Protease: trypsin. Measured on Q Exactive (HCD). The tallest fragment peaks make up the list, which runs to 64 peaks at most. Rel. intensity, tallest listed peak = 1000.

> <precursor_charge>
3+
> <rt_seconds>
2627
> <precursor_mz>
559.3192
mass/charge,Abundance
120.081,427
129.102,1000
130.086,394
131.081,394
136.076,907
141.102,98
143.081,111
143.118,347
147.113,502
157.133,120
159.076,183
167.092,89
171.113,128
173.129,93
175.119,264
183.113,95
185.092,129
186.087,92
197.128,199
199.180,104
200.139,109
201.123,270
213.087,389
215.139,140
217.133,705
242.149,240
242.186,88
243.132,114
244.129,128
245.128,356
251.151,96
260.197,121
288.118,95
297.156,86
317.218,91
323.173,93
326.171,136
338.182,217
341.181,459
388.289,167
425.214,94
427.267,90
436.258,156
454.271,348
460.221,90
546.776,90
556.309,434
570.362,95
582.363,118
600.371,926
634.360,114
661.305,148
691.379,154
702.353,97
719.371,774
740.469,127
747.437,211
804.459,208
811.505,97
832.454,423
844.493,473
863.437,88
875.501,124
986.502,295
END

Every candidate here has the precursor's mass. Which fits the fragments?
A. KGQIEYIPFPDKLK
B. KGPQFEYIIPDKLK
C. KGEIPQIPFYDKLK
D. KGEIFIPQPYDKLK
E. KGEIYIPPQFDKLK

A
b and y ions that find a matching peak: 10 for A, 4 for B, 3 for C, 3 for D and 4 for E.

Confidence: 0.99
Annotation:
y1-H2O: 129.10
y5: 600.37
imm Y: 136.08
b6: 719.37
y1: 147.11
y7: 844.49
PDK internal: 341.18
b5: 556.31
imm F: 120.08
b7: 832.45
y1-NH3: 130.09
y6: 747.44
a7: 804.46
y3: 388.29
a6: 691.38
y2: 260.20
y5-H2O: 582.36
b4: 427.27
y2-H2O: 242.19
b3-NH3: 297.16